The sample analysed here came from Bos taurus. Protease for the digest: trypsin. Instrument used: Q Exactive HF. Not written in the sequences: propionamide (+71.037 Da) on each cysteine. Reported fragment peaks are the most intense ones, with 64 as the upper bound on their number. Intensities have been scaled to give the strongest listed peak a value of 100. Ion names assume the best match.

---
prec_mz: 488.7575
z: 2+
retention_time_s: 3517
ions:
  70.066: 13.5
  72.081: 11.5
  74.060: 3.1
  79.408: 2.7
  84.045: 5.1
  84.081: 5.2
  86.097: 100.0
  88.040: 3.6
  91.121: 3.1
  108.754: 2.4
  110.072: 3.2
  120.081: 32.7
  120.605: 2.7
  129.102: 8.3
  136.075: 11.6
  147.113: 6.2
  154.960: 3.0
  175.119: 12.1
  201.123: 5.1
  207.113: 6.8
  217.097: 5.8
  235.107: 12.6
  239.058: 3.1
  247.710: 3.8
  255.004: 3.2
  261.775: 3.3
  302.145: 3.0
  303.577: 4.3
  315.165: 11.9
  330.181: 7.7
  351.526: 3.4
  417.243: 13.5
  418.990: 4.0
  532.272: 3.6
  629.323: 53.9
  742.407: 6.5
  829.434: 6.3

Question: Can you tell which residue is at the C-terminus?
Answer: That is arginine (R).

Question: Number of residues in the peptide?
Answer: Peptide length = 8 residues.

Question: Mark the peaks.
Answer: {"175.119": "y1", "417.243": "y3", "532.272": "y4", "629.323": "y5", "315.165": "y5^2", "742.407": "y6", "829.434": "y7", "235.107": "b2", "217.097": "b2-H2O", "330.181": "b3-H2O", "207.113": "a2", "201.123": "internal SI", "70.066": "Imm-P", "84.045": "Imm-E-H2O", "86.097": "Imm-L/I", "88.040": "Imm-D", "120.081": "Imm-F"}

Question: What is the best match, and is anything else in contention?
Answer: {"FSIPDLER": 0.99}

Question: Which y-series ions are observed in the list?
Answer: y1, y3, y4, y5, y6 and y7.

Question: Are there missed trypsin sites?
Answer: No, none.

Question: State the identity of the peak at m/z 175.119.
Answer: The m/z 175.119 peak is y1, meaning the last residue (R), charge 1+.

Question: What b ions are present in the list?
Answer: b2.